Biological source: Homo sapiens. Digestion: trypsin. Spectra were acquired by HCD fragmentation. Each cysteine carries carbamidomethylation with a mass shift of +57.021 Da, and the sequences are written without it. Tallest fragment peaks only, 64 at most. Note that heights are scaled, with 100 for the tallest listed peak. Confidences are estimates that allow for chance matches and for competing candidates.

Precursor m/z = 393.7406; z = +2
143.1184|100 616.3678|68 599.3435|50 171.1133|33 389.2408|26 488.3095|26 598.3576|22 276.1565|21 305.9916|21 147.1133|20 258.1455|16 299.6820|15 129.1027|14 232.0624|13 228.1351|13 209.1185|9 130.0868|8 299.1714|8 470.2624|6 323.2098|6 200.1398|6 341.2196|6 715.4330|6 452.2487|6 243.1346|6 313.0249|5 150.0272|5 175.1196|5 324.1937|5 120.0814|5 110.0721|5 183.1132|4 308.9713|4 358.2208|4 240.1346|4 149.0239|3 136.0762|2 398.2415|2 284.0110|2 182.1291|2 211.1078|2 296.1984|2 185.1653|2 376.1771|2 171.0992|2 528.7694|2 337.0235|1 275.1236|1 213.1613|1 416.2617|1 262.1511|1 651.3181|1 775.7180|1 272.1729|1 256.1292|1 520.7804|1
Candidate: AVQVIEK
P(correct): 99%
Alternative assignments: -
Mass error: +2.5 ppm; Source protein: Single-pass membrane and coiled-coil domain-containing protein 1 (SMCO1, Q147U7); Protein positions: 185-191; Protein's organism: Homo sapiens
Peak assignments:
143.1184|100[a2] 616.3678|68[y5] 599.3435|50[y5-17] 171.1133|33[b2] 389.2408|26[y3] 488.3095|26[y4] 598.3576|22[y5-18] 276.1565|21[y2] 305.9916|21[none] 147.1133|20[y1] 258.1455|16[y2-18] 299.6820|15[y5-18^2+] 129.1027|14[y1-18] 232.0624|13[none] 228.1351|13[int(VQ)] 209.1185|9[none] 130.0868|8[y1-17] 299.1714|8[b3] 470.2624|6[int(QVIE)] 323.2098|6[none] 200.1398|6[int(VQ-28)] 341.2196|6[int(QVI)] 715.4330|6[y6] 452.2487|6[none] 243.1346|6[int(IE)] 313.0249|5[none] 150.0272|5[none] 175.1196|5[none] 324.1937|5[none] 120.0814|5[none] 110.0721|5[none] 183.1132|4[none] 308.9713|4[none] 358.2208|4[y6^2+] 240.1346|4[none] 149.0239|3[none] 136.0762|2[none] 398.2415|2[b4] 284.0110|2[none] 182.1291|2[none] 211.1078|2[none] 296.1984|2[none] 185.1653|2[int(VI-28)] 376.1771|2[none] 171.0992|2[none] 528.7694|2[none] 337.0235|1[none] 275.1236|1[none] 213.1613|1[int(VI)] 416.2617|1[none] 262.1511|1[none] 651.3181|1[none] 775.7180|1[none] 272.1729|1[none] 256.1292|1[none] 520.7804|1[none]